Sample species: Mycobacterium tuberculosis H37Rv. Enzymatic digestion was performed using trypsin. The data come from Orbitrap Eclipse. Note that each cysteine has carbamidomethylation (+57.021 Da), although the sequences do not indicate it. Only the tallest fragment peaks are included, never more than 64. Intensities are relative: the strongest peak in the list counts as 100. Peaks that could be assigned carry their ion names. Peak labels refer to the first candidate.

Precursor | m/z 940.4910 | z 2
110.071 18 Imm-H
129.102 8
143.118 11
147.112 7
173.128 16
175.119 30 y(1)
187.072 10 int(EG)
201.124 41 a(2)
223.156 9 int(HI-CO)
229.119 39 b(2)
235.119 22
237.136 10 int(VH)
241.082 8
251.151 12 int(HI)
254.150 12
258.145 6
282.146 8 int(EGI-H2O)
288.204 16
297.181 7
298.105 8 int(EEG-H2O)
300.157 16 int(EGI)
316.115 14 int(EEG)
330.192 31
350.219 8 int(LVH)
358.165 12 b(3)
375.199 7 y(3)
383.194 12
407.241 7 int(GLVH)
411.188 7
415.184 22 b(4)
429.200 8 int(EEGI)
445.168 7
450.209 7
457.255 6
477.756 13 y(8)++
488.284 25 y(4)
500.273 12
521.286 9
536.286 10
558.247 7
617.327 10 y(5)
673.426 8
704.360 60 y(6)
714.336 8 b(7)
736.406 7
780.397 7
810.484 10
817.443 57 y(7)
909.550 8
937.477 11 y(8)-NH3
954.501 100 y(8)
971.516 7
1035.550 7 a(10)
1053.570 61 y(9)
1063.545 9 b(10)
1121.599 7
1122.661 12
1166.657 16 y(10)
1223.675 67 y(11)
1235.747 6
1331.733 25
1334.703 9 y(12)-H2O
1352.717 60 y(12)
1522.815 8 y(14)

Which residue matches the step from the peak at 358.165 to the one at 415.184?
The match is glycine (G): gap 57.019, residue mass 57.021.

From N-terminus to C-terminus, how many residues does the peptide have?
17 residues.

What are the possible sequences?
{"VEEGIEGLVHISELAER": "very strong"}
Probably mixed in: SLGSDNAINVVHATVAALK, 2+, precursor 940.52. Ions: y(1) = 147.112, b(3) = 258.145, y(7) = 673.426, y(8) = 810.484, y(9) = 909.550, y(11) = 1122.661, y(12) = 1235.747